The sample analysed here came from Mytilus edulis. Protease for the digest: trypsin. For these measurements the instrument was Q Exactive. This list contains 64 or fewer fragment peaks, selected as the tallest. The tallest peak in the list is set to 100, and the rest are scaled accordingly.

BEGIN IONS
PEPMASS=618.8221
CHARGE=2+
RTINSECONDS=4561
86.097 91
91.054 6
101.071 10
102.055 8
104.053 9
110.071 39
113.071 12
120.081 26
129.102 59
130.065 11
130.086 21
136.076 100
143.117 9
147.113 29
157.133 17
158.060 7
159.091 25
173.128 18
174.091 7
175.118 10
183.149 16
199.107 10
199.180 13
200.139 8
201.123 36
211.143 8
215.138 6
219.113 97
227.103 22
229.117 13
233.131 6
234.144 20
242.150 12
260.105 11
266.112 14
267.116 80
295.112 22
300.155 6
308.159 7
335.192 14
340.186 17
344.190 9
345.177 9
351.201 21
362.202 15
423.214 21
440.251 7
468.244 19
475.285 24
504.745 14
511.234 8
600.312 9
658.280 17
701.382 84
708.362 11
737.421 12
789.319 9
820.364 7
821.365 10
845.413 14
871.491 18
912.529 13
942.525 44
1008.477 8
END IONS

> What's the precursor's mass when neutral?
Take the m/z, subtract 1.00728, multiply what remains by 2, and you get 1235.630 Da.

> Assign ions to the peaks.
y(1)+ = 147.113, y(2)+ = 234.144, y(3)+ = 362.202, y(4)+ = 475.285, y(6)+ = 701.382, y(8)+ = 871.491, y(9)+ = 942.525, b(2)+ = 295.112, y(1)-H2O+ = 129.102, y(1)-NH3+ = 130.086, y(3)-H2O+ = 344.190, y(3)-NH3+ = 345.177, a(2)+ = 267.116, LP-CO internal = 183.149, PE-CO internal = 199.107, LP internal = 211.143, PE internal = 227.103, IQ internal = 242.150, MAG internal = 260.105, LPE internal = 340.186, PEIQ internal = 468.244, imm(L/I) = 86.097, imm(Q) = 101.071, imm(E) = 102.055, imm(M) = 104.053, imm(Y) = 136.076

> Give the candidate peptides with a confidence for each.
YMAGLPEIQSK
Conf.: good
Other contenders: none